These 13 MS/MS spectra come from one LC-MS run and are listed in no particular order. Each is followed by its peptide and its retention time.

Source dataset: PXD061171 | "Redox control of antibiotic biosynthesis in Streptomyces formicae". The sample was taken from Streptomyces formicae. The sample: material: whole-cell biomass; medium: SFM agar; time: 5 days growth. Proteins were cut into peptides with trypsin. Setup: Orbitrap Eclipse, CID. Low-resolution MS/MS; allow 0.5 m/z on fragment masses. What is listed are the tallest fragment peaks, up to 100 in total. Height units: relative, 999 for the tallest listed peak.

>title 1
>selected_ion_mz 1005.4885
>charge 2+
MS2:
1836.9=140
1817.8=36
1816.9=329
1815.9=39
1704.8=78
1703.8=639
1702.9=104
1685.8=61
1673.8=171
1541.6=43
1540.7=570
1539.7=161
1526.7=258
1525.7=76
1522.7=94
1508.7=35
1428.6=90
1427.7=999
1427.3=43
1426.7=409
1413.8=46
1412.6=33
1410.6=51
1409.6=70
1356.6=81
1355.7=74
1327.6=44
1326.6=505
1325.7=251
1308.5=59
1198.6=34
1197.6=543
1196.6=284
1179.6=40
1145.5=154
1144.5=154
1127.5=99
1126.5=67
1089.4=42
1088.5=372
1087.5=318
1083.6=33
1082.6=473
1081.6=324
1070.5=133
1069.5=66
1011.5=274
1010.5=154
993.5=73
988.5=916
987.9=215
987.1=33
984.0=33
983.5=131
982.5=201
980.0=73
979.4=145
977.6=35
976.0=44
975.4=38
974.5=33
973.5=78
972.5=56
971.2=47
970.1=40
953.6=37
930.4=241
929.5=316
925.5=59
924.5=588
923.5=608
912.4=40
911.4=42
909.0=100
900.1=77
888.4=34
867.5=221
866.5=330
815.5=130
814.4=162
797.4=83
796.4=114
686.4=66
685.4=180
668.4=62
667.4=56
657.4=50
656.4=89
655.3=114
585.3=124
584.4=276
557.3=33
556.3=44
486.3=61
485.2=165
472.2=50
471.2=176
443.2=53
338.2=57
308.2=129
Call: GHLYLTEDASGPNGLFYR
Confidence: 0.99
Lower-ranked matches: none found
Identified fragments:
- 923.5: y8
- 1426.7: y13
- 866.5: y7
- 1081.6: y10
- 1087.5: b10
- 929.5: b8
- 1196.6: y11
- 584.4: b5
- 1325.7: y12
- 867.5: y7 iso1
- 982.5: b9-H2O
- 685.4: b6
- 471.2: b4
- 485.2: y3
- 814.4: b7
- 1539.7: y14
- 1010.5: y9
- 1144.5: b11
- 983.5: b9-H2O iso1
- 308.2: b3
- 585.3: b5 iso1
- 796.4: b7-H2O
- 655.3: y5
- 1702.9: y15
- 1522.7: y14-NH3
- 1525.7: b15
- 1355.7: b13
- 993.5: y9-NH3
- 1409.6: y13-NH3
- 1126.5: b11-H2O
- 686.4: b6 iso1
- 1069.5: b10-H2O
- 668.4: b6-NH3
- 486.3: y3 iso1
- 1685.8: y15-NH3
- 338.2: y2
- 972.5: a9
- 667.4: b6-H2O
- 443.2: a4
- 1410.6: y13-NH3 iso1
- 472.2: b4 iso1
- 556.3: a5
- 911.4: b8-H2O
- 1179.6: y11-NH3
- 1815.9: y16
- 1508.7: b15-NH3
- 1412.6: b14
Elution time: 71.2 minutes

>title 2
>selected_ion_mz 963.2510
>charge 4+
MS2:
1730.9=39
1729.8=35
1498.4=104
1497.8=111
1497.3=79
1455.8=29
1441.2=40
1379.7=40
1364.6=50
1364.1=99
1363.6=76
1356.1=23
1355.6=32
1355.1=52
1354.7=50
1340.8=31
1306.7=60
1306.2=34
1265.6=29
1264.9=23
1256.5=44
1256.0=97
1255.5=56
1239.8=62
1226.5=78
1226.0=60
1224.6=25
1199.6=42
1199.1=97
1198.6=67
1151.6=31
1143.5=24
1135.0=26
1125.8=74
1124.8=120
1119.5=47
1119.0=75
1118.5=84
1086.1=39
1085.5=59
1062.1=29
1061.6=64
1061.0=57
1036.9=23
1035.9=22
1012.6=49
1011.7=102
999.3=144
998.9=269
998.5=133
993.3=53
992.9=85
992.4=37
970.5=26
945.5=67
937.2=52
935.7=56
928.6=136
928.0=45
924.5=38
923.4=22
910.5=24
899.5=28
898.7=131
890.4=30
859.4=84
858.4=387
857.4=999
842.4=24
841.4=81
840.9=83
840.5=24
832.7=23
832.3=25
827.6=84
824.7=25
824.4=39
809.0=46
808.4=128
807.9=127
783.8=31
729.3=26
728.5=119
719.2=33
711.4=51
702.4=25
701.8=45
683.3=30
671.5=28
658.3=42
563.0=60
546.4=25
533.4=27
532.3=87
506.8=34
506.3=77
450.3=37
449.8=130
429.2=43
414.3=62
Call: (tmtpro)-NIPVVAILDTNC(cam)DPDEVDYK(tmtpro)IPGNDDAIR
Confidence: 0.99
Lower-ranked matches: none found
Identified fragments:
- 857.4: y8
- 858.4: y8 iso1
- 898.7: b6
- 449.8: b6++
- 807.9: b12++
- 1124.8: b8
- 728.5: b4
- 1497.8: b21++
- 1011.7: b7
- 1364.1: y21++
- 1256.0: y19++
- 532.3: b2
- 1118.5: y17++
- 827.6: b5
- 840.9: y12++
- 1125.8: b8 iso1
- 1198.6: y18++
- 1239.8: b9
- 1061.0: y16++
- 1306.2: y20++
- 1340.8: b10
- 899.5: b6 iso1
- 533.4: b2 iso1
- 970.5: y9
- 729.3: b4 iso1
- 1224.6: b19++
Elution time: 93.1 minutes

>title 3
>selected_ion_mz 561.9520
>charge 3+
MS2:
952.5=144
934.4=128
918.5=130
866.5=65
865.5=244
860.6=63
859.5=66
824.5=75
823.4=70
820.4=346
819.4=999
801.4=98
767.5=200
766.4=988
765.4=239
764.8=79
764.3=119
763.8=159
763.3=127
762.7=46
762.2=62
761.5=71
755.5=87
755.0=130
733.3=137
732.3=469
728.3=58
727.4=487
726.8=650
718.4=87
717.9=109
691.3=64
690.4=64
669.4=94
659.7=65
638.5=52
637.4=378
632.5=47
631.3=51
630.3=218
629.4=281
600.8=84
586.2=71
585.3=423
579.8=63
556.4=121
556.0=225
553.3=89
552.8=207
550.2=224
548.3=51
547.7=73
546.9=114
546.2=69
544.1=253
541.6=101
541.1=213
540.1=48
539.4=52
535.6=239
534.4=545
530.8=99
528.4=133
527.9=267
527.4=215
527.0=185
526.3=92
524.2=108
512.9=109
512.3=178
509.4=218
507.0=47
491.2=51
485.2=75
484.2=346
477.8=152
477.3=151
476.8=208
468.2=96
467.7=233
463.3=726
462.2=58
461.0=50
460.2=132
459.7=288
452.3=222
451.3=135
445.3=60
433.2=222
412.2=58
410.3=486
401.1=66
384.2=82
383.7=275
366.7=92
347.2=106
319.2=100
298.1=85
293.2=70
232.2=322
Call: (tmtpro)-FGQEVSFTHDGR
Confidence: 0.99
Lower-ranked matches: none found
Identified fragments:
- 819.4: y7
- 766.4: b4
- 726.8: b10++
- 410.3: y7++
- 732.3: y6
- 585.3: y5
- 637.4: b3
- 484.2: y4
- 820.4: y7 iso1
- 232.2: y2
- 459.7: y8++
- 865.5: b5
- 452.3: b1
- 509.4: b2
- 476.8: b6++
- 767.5: b4 iso1
- 952.5: b6
- 733.3: y6 iso1
- 918.5: y8
- 524.2: y9++
- 347.2: y3
- 669.4: b9++
- 366.7: y6++
- 755.5: b11++
- 600.8: b8++
- 485.2: y4 iso1
- 586.2: y5 iso1
- 293.2: y5++
- 866.5: b5 iso1
- 638.5: b3 iso1
Elution time: 60.8 minutes

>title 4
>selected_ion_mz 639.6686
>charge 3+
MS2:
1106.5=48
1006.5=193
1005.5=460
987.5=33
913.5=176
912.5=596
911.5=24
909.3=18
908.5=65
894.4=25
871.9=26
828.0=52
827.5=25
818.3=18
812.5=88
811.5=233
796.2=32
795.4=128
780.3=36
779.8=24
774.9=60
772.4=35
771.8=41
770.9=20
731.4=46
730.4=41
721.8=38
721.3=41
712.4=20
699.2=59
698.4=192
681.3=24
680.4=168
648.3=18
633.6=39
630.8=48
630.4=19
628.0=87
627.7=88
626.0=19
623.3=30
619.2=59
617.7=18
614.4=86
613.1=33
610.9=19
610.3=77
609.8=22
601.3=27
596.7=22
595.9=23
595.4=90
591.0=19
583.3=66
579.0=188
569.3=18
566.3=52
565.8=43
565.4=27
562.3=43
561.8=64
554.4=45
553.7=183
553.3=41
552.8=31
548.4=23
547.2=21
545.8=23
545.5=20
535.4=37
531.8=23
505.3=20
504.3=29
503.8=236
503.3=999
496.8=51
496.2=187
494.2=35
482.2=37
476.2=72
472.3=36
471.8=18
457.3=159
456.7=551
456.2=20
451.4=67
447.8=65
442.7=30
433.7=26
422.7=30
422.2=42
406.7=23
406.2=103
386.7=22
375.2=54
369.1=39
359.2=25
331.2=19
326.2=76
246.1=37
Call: (tmtpro)-TEYLTPLDGFTEAR
Confidence: 0.99
Lower-ranked matches: none found
Identified fragments:
- 503.3: y9++
- 912.5: b5
- 456.7: b5++
- 1005.5: y9
- 811.5: b4
- 1006.5: y9 iso1
- 698.4: b3
- 553.7: y10++
- 913.5: b5 iso1
- 680.4: y6
- 795.4: y7
- 406.2: b1
- 812.5: b4 iso1
- 476.2: y4
- 908.5: y8
- 699.2: b3 iso1
- 375.2: y3
- 1106.5: y10
- 246.1: y2
- 535.4: b2
- 796.2: y7 iso1
- 623.3: y5
- 681.3: y6 iso1
- 909.3: y8 iso1
Elution time: 84.6 minutes

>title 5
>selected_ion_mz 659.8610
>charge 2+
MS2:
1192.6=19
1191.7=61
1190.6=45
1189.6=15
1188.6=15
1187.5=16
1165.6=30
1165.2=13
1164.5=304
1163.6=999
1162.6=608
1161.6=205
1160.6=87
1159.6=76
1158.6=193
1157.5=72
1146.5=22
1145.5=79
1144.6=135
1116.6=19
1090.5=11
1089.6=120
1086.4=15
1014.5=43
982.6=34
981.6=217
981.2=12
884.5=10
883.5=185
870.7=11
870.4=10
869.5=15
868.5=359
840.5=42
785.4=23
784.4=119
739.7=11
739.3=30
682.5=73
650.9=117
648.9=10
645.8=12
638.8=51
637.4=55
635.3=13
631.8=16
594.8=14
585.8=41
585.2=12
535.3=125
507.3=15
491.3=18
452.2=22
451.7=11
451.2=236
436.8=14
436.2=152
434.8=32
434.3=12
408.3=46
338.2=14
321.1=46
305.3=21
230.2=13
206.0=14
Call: (tmtpro)-MVFGELYR
Confidence: 0.99
Lower-ranked matches: none found
Identified fragments:
- 868.5: b5
- 451.2: y3
- 981.6: b6
- 883.5: y7
- 436.2: b1
- 1144.6: b7
- 535.3: b2
- 784.4: y6
- 650.9: precursor-H2O++
- 1145.5: b7 iso1
- 682.5: b3
- 637.4: y5
- 321.1: y2-NH3
- 408.3: a1
- 840.5: a5
- 982.6: b6 iso1
- 739.3: b4
- 785.4: y6 iso1
- 869.5: b5 iso1
- 338.2: y2
- 884.5: y7 iso1
Elution time: 82.4 minutes

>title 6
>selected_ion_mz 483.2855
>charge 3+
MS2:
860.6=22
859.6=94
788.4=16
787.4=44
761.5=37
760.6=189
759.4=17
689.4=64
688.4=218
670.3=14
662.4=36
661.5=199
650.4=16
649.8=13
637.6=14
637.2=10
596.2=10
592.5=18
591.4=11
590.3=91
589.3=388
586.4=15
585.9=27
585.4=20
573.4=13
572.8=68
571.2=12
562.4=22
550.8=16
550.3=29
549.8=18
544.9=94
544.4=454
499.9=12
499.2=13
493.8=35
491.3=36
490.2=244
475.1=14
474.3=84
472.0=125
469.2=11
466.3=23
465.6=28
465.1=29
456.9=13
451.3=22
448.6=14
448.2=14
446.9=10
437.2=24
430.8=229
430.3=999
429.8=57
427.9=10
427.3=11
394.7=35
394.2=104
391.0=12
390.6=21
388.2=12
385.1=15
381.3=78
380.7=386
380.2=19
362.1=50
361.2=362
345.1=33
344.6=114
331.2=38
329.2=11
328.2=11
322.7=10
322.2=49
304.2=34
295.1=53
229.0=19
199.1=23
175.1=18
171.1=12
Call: (tmtpro)-GLSVVVVEGER
Confidence: 0.99
Lower-ranked matches: none found
Identified fragments:
- 430.3: b6++
- 589.3: y5
- 380.7: b5++
- 361.2: y3
- 490.2: y4
- 688.4: y6
- 661.5: b4
- 760.6: b5
- 344.6: y6++
- 394.2: y7++
- 859.6: b6
- 590.3: y5 iso1
- 572.8: b9++
- 689.4: y6 iso1
- 295.1: y5++
- 362.1: y3 iso1
- 787.4: y7
- 761.5: b5 iso1
- 491.3: y4 iso1
- 662.4: b4 iso1
- 304.2: y2
- 562.4: b3
- 860.6: b6 iso1
- 788.4: y7 iso1
Elution time: 70.1 minutes

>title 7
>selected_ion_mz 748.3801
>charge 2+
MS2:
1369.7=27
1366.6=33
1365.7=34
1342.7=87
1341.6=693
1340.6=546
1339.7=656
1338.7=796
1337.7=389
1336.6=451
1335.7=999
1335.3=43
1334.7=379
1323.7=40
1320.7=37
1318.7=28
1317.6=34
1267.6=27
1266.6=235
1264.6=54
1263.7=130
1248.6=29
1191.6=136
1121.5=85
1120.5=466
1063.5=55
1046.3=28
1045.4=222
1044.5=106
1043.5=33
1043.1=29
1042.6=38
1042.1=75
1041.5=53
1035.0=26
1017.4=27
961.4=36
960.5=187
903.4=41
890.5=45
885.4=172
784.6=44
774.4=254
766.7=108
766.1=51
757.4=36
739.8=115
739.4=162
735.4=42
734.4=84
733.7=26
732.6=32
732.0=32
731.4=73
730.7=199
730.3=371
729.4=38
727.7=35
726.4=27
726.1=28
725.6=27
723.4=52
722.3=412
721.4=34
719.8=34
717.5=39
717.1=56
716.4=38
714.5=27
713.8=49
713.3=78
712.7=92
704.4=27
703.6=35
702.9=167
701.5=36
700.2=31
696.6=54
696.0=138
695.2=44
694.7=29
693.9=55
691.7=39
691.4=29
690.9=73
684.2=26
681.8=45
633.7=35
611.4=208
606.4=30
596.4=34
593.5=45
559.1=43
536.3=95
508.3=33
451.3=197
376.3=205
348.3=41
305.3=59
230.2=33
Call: (tmtpro)-AC(cam)GEYC(cam)K(tmtpro)
Confidence: 0.99
Lower-ranked matches: none found
Identified fragments:
- 1120.5: y6
- 722.3: b4
- 774.4: y3
- 1045.4: b6
- 611.4: y2
- 376.3: b1
- 451.3: y1
- 960.5: y5
- 885.4: b5
- 739.4: precursor-H2O++
- 536.3: b2
- 1121.5: y6 iso1
- 723.4: b4 iso1
- 903.4: y4
- 348.3: a1
- 757.4: y3-NH3
- 961.4: y5 iso1
- 508.3: a2
- 1046.3: b6 iso1
- 1017.4: a6
Elution time: 46.0 minutes

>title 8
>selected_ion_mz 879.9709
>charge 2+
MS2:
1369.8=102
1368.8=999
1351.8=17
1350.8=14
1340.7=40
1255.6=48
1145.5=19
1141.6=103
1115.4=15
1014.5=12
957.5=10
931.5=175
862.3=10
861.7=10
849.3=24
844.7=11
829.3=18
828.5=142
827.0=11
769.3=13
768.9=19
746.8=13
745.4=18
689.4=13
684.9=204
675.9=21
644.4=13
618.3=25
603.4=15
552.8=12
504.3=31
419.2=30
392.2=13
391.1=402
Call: (tmtpro)-NPQTGEPINIPAGF
Confidence: 0.99
Lower-ranked matches: none found
Identified fragments:
- 1368.8: b10
- 391.1: y4
- 931.5: b6
- 828.5: y8
- 1141.6: b8
- 1369.8: b10 iso1
- 1255.6: b9
- 1340.7: y13
- 504.3: y5
- 419.2: b1
- 618.3: y6
- 829.3: y8 iso1
- 745.4: b4
- 392.2: y4 iso1
Elution time: 84.2 minutes

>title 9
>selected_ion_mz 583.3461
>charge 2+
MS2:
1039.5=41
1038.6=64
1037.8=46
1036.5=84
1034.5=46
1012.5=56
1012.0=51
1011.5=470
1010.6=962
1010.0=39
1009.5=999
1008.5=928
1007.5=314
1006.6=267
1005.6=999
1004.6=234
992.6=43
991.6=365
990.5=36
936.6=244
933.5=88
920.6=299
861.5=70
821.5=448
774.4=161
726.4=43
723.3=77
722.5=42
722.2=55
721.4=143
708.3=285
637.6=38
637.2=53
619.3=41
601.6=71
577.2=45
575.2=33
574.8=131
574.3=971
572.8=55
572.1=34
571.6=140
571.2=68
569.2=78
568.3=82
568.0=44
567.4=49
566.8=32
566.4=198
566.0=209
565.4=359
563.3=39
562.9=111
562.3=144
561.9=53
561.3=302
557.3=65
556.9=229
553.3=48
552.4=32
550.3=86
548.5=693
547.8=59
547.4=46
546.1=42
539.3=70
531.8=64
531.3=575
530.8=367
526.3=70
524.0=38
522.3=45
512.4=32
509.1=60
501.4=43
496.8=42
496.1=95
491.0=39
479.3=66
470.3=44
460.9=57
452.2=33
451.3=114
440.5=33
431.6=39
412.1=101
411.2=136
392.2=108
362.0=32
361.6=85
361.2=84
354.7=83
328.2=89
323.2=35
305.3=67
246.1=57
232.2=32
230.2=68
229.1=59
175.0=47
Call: (tmtpro)-SSTGAIVAR
Confidence: 0.99
Lower-ranked matches: none found
Identified fragments:
- 574.3: precursor-H2O++
- 821.5: b6
- 991.6: b8
- 920.6: b7
- 708.3: b5
- 774.4: y8
- 451.3: a2
- 392.2: b1
- 328.2: y3-NH3
- 479.3: b2
- 229.1: y2-NH3
- 246.1: y2
- 992.6: b8 iso1
- 619.3: b4-H2O
- 512.4: y5-NH3
- 552.4: a3
Elution time: 42.8 minutes

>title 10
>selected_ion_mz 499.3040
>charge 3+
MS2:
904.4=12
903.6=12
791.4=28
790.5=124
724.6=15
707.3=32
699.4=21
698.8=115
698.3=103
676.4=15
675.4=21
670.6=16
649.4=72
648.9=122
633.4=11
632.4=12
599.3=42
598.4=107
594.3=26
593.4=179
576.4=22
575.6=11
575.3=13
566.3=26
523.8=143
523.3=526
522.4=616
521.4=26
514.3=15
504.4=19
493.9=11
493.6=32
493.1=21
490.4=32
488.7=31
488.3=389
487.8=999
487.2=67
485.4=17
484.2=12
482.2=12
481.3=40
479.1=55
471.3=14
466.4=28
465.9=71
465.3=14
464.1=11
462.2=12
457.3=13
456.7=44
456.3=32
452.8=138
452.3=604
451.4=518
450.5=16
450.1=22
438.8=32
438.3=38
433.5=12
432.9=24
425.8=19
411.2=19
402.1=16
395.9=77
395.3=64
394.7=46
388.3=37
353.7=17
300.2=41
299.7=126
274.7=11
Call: (tmtpro)-ELQDLAAK(tmtpro)
Confidence: 0.99
Lower-ranked matches: none found
Identified fragments:
- 487.8: b6++
- 522.4: y2
- 452.3: b5++
- 451.4: y1
- 593.4: y3
- 790.5: b4
- 395.9: b4++
- 791.4: b4 iso1
- 594.3: y3 iso1
- 576.4: y3-NH3
- 675.4: b3
Elution time: 67.1 minutes

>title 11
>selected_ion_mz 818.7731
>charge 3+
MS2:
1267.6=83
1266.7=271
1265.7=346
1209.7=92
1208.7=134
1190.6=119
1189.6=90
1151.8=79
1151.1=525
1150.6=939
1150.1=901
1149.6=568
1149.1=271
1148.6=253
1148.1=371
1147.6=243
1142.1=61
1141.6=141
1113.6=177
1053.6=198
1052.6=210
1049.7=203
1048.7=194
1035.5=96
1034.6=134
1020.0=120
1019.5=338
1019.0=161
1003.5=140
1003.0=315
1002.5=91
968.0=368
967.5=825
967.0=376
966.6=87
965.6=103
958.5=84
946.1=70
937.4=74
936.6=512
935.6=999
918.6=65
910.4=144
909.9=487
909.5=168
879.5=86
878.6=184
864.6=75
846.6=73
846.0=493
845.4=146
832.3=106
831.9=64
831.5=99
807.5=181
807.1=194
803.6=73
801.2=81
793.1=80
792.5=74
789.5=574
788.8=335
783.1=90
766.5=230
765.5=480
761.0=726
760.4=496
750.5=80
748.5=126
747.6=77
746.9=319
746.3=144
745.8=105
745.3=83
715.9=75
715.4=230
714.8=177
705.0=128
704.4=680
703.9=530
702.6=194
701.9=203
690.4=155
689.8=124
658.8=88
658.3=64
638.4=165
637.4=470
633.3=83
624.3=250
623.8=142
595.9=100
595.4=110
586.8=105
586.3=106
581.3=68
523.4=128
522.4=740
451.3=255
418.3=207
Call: (tmtpro)-IFGGANTSHGC(cam)IGLQDAK(tmtpro)
Confidence: 0.99
Lower-ranked matches: none found
Identified fragments:
- 935.6: y6
- 967.5: b16++
- 522.4: y2
- 703.9: b11++
- 936.6: y6 iso1
- 760.4: b12++
- 909.9: b15++
- 765.5: y4
- 637.4: y3
- 1265.7: y9
- 1019.5: y17++
- 788.8: b13++
- 1003.0: b17++
- 1266.7: y9 iso1
- 451.3: y1
- 766.5: y4 iso1
- 1052.6: b8
- 418.3: b1
- 701.9: y10++
- 1048.7: y7
- 878.6: y5
- 638.4: y3 iso1
- 845.4: b14++
- 1208.7: y8
- 1034.6: b8-H2O
- 523.4: y2 iso1
- 748.5: y4-NH3
- 595.4: b9++
- 965.6: b7
- 1035.5: b8-H2O iso1
- 1209.7: y8 iso1
- 1189.6: b9
- 879.5: y5 iso1
- 750.5: b5
- 864.6: b6
- 918.6: y6-NH3
Elution time: 71.0 minutes

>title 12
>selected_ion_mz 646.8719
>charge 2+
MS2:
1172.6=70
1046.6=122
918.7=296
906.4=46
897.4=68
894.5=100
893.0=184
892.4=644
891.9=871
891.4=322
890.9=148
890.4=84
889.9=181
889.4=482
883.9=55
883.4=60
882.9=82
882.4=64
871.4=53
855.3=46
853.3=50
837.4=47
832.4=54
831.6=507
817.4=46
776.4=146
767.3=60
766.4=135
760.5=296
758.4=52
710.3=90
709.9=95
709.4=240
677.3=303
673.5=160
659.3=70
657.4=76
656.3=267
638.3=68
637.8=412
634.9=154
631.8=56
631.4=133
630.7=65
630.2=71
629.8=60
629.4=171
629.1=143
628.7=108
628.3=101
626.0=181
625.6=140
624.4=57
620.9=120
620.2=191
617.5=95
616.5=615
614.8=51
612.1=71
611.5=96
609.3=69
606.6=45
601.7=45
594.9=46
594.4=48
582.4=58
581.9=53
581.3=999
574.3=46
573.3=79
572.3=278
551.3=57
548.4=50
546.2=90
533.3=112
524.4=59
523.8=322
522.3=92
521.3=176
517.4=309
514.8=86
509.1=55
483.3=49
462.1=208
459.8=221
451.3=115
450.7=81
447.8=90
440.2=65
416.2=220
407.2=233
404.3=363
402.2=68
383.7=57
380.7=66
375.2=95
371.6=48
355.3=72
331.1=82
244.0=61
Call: (tmtpro)-VLVGSASQDL
Confidence: 0.99
Lower-ranked matches: none found
Identified fragments:
- 616.5: b3
- 831.6: b6
- 889.4: y9
- 637.8: precursor-H2O++
- 404.3: b1
- 517.4: b2
- 677.3: y7
- 918.7: b7
- 760.5: b5
- 462.1: y4
- 620.2: y6
- 673.5: b4
- 776.4: y8
- 1046.6: b8
- 533.3: y5
- 375.2: y3
- 617.5: b3 iso1
- 659.3: y7-H2O
- 832.4: b6 iso1
- 758.4: y8-H2O
Elution time: 75.6 minutes

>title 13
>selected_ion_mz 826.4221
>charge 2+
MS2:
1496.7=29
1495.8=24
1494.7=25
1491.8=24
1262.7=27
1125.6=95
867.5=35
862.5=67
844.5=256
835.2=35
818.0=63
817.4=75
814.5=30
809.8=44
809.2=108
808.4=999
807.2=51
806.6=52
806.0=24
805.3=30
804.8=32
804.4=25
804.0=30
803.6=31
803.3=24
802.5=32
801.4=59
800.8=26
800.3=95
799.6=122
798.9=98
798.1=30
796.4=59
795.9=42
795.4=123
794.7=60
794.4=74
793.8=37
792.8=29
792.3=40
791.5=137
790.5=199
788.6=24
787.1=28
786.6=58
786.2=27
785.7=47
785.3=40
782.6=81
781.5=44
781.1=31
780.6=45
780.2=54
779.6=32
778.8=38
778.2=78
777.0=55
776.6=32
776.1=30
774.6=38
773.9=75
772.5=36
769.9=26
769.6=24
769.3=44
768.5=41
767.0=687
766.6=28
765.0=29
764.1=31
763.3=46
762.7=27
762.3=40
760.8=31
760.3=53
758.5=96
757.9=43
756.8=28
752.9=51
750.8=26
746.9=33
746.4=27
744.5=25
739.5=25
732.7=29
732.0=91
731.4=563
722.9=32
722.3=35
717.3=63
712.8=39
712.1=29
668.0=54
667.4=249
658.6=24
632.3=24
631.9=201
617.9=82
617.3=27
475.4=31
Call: (tmtpro)-GIAAYSSGNHAQAT
Confidence: 0.99
Lower-ranked matches: none found
Identified fragments:
- 767.0: b13++
- 731.4: b12++
- 667.4: b11++
- 631.9: b10++
- 1125.6: b9
- 785.3: y8
- 867.5: b6
- 475.4: b2
- 617.3: b4
- 1262.7: b10
Elution time: 47.7 minutes